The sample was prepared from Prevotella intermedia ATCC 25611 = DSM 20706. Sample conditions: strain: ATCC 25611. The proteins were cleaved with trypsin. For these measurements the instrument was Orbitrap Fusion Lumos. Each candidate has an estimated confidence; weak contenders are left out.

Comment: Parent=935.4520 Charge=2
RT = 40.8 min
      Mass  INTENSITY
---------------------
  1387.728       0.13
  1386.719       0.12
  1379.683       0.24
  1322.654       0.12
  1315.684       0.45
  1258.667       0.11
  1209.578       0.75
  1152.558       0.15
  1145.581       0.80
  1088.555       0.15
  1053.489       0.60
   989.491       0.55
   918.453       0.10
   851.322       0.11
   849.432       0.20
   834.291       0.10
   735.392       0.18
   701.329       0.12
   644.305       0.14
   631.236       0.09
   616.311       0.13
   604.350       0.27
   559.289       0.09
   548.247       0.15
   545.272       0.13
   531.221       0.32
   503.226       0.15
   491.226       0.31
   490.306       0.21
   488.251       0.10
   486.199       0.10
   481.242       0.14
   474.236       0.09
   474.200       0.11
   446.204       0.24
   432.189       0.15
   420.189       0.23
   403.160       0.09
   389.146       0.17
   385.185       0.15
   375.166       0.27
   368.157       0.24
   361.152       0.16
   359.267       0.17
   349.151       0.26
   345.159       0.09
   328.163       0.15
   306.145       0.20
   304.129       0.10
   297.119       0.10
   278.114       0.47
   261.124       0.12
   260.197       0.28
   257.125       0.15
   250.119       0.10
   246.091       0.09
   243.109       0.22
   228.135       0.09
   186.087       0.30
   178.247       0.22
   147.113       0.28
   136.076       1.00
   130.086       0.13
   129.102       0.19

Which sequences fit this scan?
AAYNAGIGVGM[Oxidation]NMNMVIK, probability 99%

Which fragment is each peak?
y1-18 129.102, y1-17 130.086, imm Y 136.076, y1 147.113, int NA 186.087, int GIG 228.135, int NAG 243.109, int NM 246.091, int YN-28 250.119, y2 260.197, int YN 278.114, b3 306.145, int NMV 345.159, int AYN 349.151, y3 359.267, int GVGM[Oxidation] 361.152, b4-17 403.160, b4 420.189, b5-17 474.200, y4 490.306, b5 491.226, b6-17 531.221, b6 548.247, y5 604.350, b7-17 644.305, b8-17 701.329, y6 735.392, y7 849.432, y9-64 989.491, y9 1053.489, y10-64 1088.555, y11-64 1145.581, y10 1152.558, y11 1209.578, y12-64 1258.667, y13-64 1315.684, y12 1322.654, y13 1379.683, y14-64 1386.719, y14-64 13C 1387.728

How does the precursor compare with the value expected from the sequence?
Theoretical m/z = 935.4546, thus error = -2.8 ppm.

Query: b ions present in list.
b3, b4, b5 and b6.